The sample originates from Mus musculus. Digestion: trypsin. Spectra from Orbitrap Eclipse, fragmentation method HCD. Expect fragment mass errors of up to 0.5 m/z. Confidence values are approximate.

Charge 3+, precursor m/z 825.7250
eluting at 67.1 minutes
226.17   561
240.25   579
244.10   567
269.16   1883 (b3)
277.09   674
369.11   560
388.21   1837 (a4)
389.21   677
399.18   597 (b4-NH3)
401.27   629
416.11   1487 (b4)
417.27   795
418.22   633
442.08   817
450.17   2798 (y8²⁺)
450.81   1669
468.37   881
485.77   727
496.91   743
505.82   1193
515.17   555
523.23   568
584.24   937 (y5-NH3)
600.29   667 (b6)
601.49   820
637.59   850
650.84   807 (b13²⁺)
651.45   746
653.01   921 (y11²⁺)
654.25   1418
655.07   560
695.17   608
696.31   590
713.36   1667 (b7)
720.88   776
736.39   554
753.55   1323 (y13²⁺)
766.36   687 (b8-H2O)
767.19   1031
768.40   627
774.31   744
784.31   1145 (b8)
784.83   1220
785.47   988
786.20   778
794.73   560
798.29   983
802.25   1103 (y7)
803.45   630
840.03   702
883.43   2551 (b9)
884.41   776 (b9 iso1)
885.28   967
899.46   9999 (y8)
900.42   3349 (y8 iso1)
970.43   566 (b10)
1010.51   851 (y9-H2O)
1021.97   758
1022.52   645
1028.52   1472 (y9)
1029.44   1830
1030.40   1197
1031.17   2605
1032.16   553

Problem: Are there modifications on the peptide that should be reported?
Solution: No, nothing to report.

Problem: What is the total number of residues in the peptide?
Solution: 23 amino acid residues.

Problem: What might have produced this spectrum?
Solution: PGNFPSLAVSSNEFEPSNSHMVK (0.99)